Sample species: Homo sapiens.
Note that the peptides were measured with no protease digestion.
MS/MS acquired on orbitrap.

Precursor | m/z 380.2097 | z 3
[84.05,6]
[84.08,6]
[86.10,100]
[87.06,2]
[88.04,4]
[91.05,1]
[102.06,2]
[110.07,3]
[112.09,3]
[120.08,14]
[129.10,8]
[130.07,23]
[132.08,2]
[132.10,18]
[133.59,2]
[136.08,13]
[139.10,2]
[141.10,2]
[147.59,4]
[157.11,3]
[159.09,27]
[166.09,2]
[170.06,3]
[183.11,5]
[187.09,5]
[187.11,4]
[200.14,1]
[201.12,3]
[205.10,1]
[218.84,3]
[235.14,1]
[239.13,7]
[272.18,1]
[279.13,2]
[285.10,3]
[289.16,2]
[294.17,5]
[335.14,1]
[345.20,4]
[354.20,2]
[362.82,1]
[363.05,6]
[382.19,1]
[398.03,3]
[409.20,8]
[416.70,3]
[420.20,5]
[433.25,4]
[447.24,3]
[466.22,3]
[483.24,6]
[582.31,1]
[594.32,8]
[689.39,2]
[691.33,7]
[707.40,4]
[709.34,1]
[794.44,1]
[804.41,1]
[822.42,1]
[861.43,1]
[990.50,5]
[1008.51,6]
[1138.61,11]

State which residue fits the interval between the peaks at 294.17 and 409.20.
The step is 115.03; aspartate (D) has residue mass 115.03 and matches it.

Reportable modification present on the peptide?
Nope.

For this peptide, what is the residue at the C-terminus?
Leucine or isoleucine (L/I).

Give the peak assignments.
132.10: y1
294.17: b2
147.59: b2²⁺
409.20: b3
205.10: b3²⁺
466.22: b4
594.32: b5
707.40: b6
354.20: b6²⁺
447.24: b7²⁺
483.24: y8-NH3²⁺
689.39: b6-H2O
345.20: b6-H2O²⁺
990.50: b8-NH3
1138.61: prec
84.08: immonium K-NH3
86.10: immonium L/I
87.06: immonium N
88.04: immonium D
110.07: immonium H
112.09: immonium R-NH3
159.09: immonium W

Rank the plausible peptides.
RHDGKLWNL, 99%